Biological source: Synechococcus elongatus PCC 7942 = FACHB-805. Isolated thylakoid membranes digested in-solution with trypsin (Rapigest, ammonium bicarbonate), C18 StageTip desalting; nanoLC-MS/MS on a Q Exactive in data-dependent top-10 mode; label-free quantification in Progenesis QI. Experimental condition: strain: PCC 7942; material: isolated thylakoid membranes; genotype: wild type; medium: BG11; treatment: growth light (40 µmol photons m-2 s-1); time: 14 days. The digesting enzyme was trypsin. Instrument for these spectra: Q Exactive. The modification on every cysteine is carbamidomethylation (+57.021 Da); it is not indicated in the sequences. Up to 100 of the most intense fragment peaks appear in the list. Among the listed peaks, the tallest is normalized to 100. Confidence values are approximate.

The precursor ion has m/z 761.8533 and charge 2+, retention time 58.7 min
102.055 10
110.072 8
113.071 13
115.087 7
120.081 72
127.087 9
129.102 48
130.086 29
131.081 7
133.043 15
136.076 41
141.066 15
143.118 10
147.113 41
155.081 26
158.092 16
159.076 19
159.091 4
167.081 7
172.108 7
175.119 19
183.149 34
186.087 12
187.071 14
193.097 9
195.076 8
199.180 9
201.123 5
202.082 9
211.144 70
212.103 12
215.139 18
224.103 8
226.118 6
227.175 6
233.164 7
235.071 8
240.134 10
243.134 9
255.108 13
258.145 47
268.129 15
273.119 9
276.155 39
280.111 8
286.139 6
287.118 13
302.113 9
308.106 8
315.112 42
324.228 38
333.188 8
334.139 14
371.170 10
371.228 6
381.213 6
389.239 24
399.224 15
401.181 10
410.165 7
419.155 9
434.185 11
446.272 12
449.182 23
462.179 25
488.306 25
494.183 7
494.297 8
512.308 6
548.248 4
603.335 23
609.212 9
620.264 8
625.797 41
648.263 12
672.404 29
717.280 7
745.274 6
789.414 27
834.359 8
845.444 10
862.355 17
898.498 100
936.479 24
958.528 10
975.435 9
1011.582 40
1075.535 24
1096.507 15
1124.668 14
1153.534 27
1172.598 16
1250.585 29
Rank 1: ASNPGCFWDVIEK
Conf.: secure, 99%
Molecular formula: C68H99N17O21S | Calculated monoisotopic mass: 1521.6922 Da | Mass error: -0.1 ppm | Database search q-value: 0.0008 | Protein: Acetyl-coenzyme A synthetase (acsA, Q31NI7) | Position in protein: 343-355 | Organism: Synechococcus elongatus | Residues whose order the peaks leave open: A1-S2
Interpreted peaks:
imm(E)	102.055
imm(F)	120.081
y1-H2O	129.102
y1-NH3	130.086
a2	131.081
imm(C(cam))	133.043
b2-H2O	141.066
y1	147.113
b2	159.076
imm(W)	159.091
b3-H2O	255.108
y2-H2O	258.145
b3	273.119
y2	276.155
internal PGC	315.112
y3-H2O	371.228
y3	389.239
internal WDV	401.181
b5-NH3	410.165
internal FWD	449.182
internal PGCF	462.179
y4	488.306
internal CFW	494.183
internal FWDV	548.248
y5	603.335
internal CFWD	609.212
y10^2	625.797
internal PGCFW	648.263
y6	789.414
y7	936.479
y8	1096.507
y9	1153.534
y10	1250.585